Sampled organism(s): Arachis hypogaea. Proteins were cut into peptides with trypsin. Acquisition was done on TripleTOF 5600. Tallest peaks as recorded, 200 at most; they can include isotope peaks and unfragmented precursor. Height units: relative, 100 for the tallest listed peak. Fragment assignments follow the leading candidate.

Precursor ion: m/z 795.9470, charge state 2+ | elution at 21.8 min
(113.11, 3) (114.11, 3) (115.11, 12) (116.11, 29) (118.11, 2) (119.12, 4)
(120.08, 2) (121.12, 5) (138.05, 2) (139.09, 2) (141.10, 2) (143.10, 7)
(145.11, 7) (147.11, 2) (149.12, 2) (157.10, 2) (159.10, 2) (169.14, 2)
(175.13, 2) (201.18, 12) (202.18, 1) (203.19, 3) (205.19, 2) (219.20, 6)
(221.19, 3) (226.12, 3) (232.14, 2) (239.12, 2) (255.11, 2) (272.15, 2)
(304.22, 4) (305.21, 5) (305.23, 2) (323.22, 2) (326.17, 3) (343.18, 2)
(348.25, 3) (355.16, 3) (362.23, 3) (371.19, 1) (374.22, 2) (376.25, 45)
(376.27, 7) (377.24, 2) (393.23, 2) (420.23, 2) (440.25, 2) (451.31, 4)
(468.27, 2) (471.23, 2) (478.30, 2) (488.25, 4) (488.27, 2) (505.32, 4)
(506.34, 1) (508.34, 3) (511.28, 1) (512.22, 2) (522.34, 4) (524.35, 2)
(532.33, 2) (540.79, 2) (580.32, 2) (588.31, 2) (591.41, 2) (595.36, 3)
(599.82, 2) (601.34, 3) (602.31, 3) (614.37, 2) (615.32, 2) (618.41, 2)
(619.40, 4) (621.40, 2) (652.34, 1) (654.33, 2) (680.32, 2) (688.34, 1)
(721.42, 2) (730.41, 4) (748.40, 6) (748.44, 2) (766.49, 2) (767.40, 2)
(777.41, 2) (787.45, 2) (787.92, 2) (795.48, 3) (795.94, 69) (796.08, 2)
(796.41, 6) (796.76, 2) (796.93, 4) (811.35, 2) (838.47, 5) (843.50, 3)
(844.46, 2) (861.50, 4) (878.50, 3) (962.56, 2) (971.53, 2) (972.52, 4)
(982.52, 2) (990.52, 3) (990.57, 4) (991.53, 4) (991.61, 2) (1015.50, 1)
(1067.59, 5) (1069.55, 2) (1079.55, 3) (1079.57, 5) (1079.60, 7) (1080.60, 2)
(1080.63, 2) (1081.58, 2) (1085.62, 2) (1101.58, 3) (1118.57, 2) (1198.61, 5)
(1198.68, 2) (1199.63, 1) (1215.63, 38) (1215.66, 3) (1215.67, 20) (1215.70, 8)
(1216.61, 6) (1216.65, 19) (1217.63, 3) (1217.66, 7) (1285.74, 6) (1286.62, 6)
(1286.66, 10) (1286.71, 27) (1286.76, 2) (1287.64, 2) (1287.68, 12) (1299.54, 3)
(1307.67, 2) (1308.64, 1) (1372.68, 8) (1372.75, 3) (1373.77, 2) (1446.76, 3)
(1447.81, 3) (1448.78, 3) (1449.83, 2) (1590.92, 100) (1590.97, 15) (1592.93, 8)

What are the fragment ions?
y2 +GR at 232.14 | y4 +QQ at 488.25 | y5 +I at 601.34 | y6 +F at 748.40 | y7 +I at 861.50 | y8 +E at 990.52 | y9 +Q at 1118.57 | y10 +P at 1215.66 | b1 +(itraq8)-A at 376.25 | b4 +PQE at 730.41 | b5 +I at 843.50 | b6 +F at 990.57 | y3-17 at 343.18 | y4-17 at 471.23 | y7-17 at 844.46 | y8-18 at 972.52 | y9-17 at 1101.58 | y10-17 at 1198.61 | y10-17(2+) at 599.82 | b7-18 at 1085.62 | a1 at 348.25 | a6 at 962.56 | prec-17(2+) at 787.45 | reporter at 113.11 | reporter at 114.11 | reporter at 115.11 | reporter at 116.11 | reporter at 118.11 | reporter at 119.12

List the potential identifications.
* (itraq8)-APQEIFIQQGR 0.99

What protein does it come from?
Cupin type-1 domain-containing protein (Ahy_B06g081740, A0A444YLX0), residues 123 to 133; the same sequence is also encoded elsewhere (other genes: 15).